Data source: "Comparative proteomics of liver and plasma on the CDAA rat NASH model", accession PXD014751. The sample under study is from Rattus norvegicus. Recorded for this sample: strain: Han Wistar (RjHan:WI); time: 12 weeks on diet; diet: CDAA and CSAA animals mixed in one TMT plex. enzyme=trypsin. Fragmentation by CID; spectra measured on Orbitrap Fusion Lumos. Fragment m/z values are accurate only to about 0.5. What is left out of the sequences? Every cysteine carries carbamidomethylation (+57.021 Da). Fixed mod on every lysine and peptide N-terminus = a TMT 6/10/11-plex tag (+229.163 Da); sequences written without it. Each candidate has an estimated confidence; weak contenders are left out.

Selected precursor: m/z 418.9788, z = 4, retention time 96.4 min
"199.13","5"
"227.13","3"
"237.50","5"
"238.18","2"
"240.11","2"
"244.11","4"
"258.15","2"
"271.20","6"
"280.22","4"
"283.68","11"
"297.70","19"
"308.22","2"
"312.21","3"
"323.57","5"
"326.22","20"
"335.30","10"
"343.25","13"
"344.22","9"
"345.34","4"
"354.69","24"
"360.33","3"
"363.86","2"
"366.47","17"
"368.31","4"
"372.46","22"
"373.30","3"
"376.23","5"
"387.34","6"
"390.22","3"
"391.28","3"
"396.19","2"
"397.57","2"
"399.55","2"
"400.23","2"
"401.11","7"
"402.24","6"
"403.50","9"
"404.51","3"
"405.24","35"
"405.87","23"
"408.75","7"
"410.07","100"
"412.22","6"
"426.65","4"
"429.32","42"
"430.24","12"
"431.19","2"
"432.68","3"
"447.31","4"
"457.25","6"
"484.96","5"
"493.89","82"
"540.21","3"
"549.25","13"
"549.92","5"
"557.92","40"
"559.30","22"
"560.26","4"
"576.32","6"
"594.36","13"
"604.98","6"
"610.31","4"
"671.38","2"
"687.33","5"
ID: LSEQELEFHRR
Confidence in the match: 0.99
Modified residues: only the fixed ones | Chemical formula: C70[13C]4H118N21[15N]O22 | Calculated monoisotopic mass: 1671.8896 Da | Share of listed intensity explained: 34% | Bond coverage: 4 of 10 | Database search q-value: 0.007 | From protein: MICOS complex subunit Mic60 (Immt, Q3KR86) | Location: 469-479 | Residues whose order the peaks leave open: S2-E3, L6-R11
Annotation: b1+ (343.25), y8+++ or y5++ (372.46), y6++ (429.32), y7++ (493.89), y8++ (557.92), b3+ (559.30), b3+ isotope (560.26), b8-H2O++ (594.36), b4+ (687.33)